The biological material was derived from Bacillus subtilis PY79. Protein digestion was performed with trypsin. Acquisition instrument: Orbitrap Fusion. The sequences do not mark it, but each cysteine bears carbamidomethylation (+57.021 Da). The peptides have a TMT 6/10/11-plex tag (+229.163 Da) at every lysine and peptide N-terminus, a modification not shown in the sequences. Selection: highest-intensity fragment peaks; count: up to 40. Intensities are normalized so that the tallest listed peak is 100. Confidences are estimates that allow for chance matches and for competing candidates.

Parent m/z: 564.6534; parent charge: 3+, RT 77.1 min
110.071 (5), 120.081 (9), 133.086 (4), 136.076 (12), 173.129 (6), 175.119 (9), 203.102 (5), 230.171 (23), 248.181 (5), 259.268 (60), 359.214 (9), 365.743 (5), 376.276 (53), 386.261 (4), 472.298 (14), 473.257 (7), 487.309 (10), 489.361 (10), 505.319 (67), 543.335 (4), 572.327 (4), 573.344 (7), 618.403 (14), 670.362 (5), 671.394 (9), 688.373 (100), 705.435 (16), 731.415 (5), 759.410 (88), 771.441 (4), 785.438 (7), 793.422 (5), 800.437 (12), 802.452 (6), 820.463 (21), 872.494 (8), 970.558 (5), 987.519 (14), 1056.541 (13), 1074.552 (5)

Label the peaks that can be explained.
[(230.171, "whole tag"), (359.214, "b1"), (376.276, "y1"), (472.298, "b2"), (487.309, "y2-H2O"), (505.319, "y2"), (573.344, "b3"), (618.403, "y3"), (670.362, "b4-H2O"), (688.373, "b4"), (705.435, "y4"), (731.415, "a5"), (759.410, "b5"), (802.452, "y5-H2O"), (820.463, "y5"), (872.494, "b6"), (987.519, "b7"), (1056.541, "b8-H2O"), (1074.552, "b8")]

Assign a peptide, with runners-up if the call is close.
ELTDAIDSLEK
Reliability: 0.99